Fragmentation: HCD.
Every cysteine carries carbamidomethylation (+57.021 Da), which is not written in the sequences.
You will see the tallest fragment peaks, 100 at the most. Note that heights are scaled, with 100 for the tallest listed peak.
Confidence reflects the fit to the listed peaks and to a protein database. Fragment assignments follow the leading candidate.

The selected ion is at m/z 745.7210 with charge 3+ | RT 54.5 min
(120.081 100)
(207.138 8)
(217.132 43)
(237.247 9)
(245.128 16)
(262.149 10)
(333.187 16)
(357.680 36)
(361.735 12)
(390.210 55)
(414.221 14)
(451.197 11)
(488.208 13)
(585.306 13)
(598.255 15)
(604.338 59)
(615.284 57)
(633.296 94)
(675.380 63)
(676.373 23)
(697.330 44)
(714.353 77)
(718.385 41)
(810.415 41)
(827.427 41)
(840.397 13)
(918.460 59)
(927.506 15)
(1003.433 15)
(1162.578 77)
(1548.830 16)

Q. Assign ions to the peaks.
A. y2 +SR = 262.15, y3 +A = 333.19, y4 +G = 390.21, y6 +TL = 604.34, y7 +A = 675.38, y9 +NE = 918.46, y11 +PF = 1162.58, b6 = 615.28, b7 +V = 714.35, b6-NH3 = 598.26, b7-NH3 = 697.33, b8-NH3 = 810.42, internal-FP-CO = 217.13, internal-FP = 245.13, internal-PFNE = 488.21, imm(F) = 120.08

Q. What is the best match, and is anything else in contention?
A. PQAGNFVLVFPFNEATLGASR (99%)